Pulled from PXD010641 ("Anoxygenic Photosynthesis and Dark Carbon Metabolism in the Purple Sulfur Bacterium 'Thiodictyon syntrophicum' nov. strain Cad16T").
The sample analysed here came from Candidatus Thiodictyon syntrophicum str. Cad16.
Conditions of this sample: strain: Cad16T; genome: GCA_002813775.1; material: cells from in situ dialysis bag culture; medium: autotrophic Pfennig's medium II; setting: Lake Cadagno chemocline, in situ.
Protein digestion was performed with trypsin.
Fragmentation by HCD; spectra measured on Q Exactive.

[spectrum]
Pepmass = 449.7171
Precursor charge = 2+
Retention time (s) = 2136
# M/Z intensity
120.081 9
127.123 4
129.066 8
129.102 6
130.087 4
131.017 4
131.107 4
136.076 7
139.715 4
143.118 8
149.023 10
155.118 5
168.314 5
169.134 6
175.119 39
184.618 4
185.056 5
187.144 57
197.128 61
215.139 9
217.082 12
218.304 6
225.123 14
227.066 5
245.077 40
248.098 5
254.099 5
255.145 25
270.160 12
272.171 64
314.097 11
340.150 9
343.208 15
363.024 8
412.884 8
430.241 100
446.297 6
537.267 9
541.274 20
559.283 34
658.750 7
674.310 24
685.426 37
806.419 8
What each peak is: 175.119 (y1), 197.128 (a2), 217.082 (int. ES), 225.123 (b2), 227.066 (int. DE-H2O), 245.077 (int. DE), 255.145 (y2-NH3), 272.171 (y2), 340.150 (b3), 343.208 (y3), 430.241 (y4), 541.274 (y5-H2O), 559.283 (y5), 674.310 (y6)
What it could be:
#1 [-17.0265]-QIDESAPR: very high, 99%
Elemental formula: C37H59N11O15 | Error: +0.5 ppm | Organism: Candidatus Thiodictyon | Neutral mass: 897.420 Da | Residues whose order the peaks leave open: Q1-I2